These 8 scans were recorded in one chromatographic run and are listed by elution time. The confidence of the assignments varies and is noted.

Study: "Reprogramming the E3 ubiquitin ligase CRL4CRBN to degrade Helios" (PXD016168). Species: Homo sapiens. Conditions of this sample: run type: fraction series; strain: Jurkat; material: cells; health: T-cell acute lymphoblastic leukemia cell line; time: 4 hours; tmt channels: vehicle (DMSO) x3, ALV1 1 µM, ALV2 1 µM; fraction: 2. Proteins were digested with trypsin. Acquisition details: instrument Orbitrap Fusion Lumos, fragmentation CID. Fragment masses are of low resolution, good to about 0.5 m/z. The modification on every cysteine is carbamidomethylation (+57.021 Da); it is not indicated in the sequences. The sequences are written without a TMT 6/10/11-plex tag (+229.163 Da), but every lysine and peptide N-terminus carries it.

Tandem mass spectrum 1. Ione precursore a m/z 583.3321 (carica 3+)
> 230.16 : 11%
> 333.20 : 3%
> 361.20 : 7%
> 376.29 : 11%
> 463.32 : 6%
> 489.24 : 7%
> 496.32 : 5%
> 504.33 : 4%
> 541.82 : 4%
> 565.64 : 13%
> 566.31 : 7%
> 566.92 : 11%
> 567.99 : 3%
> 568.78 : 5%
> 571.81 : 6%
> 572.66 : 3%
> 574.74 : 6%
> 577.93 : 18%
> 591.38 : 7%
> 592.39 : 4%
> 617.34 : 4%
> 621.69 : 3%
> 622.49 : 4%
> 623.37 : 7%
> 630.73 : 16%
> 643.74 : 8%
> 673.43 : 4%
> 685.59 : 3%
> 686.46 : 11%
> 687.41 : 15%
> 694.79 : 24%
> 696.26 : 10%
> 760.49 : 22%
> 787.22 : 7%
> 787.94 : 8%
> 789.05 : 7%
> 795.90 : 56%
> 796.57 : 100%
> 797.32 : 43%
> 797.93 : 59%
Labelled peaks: none
Possible peptides: unassigned

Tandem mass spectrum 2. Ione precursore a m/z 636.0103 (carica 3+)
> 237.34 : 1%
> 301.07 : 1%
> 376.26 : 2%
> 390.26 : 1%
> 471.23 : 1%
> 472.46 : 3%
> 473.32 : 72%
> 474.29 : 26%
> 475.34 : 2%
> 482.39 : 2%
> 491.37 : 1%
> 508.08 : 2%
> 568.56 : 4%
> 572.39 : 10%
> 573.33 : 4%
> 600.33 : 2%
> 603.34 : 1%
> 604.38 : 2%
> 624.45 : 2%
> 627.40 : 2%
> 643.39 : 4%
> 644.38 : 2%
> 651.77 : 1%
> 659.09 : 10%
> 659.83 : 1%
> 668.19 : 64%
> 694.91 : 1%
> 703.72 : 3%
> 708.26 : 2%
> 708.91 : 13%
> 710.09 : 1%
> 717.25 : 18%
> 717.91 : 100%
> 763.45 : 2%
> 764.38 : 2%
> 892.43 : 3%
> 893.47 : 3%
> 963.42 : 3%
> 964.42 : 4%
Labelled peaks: none
Possible peptides: no confident match

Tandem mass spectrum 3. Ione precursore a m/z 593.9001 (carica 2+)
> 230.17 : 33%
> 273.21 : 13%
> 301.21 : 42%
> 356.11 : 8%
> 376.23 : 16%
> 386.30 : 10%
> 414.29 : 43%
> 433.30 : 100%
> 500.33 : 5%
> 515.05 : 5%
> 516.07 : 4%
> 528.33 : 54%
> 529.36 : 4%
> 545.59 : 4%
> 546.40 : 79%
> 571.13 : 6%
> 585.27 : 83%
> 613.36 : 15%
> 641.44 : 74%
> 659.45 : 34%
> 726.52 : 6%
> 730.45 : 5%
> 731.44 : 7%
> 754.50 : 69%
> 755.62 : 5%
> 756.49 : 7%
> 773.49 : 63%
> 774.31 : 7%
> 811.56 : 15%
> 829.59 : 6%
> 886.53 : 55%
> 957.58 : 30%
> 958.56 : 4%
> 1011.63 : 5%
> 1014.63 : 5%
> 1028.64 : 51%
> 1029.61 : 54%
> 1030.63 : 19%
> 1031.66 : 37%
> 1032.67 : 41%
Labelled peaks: 433.30 = y2, 585.27 = parent-H2O++, 546.40 = y3, 641.44 = b4, 754.50 = b5, 773.49 = y5, 886.53 = y6, 528.33 = b3, 414.29 = b2, 301.21 = b1, 659.45 = y4, 376.23 = y1, 613.36 = a4, 811.56 = b6, 273.21 = a1, 386.30 = a2, 756.49 = y5-NH3, 774.31 = y5 isotope, 726.52 = a5, 755.62 = b5 isotope, 500.33 = a3
Possible peptides:
- ALNLIGK: highly likely
- ALNILGK: less likely

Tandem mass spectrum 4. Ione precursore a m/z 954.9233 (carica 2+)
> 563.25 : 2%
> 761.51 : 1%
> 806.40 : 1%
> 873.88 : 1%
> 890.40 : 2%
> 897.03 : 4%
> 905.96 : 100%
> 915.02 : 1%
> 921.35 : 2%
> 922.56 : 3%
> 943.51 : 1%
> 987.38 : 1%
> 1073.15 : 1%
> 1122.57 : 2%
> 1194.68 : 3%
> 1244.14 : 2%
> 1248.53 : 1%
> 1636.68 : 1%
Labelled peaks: none
Possible peptides: none found

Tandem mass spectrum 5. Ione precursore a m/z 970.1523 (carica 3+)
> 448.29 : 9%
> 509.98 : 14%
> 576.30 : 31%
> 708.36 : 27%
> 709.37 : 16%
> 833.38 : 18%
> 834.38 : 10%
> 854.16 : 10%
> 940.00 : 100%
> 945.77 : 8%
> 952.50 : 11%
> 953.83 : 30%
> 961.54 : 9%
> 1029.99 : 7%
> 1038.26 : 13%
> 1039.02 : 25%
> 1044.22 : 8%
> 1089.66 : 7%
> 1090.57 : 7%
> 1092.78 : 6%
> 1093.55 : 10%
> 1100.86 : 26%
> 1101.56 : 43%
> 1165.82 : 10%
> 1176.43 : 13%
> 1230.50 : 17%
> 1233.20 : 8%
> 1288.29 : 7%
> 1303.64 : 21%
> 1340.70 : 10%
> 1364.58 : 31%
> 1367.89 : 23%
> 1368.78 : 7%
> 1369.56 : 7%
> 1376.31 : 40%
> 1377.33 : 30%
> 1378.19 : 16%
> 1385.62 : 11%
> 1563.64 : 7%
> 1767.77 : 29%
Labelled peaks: none
Possible peptides: no peptide assigned

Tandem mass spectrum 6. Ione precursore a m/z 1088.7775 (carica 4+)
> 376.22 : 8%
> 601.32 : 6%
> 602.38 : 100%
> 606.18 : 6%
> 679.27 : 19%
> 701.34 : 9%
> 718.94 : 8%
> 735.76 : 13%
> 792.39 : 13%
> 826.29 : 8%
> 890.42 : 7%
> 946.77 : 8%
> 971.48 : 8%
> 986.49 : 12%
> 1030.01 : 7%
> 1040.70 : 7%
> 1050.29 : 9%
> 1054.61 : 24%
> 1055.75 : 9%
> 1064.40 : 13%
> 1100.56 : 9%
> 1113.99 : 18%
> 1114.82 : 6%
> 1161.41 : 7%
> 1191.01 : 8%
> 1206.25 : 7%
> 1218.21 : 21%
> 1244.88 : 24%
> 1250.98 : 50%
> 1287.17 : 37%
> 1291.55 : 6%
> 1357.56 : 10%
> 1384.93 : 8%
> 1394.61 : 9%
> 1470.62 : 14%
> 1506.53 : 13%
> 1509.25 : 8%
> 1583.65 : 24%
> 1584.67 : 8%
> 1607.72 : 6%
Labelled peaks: none
Possible peptides: unidentified

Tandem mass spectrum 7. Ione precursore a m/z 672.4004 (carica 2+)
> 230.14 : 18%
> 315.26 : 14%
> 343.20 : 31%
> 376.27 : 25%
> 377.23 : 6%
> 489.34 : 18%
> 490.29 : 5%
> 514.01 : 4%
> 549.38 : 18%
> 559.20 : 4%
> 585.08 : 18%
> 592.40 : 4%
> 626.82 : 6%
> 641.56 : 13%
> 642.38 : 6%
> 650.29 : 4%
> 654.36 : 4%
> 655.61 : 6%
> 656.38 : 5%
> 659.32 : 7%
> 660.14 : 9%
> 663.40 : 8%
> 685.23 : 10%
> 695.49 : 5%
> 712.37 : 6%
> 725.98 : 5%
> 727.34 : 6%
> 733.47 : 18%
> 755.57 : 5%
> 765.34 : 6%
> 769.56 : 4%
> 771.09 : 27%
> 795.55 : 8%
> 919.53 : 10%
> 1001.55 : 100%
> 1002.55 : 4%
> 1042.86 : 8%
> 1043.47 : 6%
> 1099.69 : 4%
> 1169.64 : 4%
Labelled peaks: 1001.55 = y8, 343.20 = b1, 549.38 = y4, 315.26 = a1, 795.55 = b5, 663.40 = parent-H2O++, 1169.64 = b8, 1002.55 = y8 isotope
Possible peptides:
- IPLLECLTR: less likely

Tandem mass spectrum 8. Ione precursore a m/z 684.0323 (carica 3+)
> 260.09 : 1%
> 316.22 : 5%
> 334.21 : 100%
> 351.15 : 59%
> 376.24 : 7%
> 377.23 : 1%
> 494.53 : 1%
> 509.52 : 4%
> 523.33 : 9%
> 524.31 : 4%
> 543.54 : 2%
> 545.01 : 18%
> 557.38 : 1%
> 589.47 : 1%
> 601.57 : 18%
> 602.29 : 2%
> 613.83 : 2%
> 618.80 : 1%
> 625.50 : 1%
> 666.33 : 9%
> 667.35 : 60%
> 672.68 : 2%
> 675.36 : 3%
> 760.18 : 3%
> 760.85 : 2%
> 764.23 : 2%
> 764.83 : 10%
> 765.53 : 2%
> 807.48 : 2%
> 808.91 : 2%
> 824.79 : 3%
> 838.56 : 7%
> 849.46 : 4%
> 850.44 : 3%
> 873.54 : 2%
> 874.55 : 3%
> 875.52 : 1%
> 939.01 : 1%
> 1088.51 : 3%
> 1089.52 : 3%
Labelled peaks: none
Possible peptides: no peptide assigned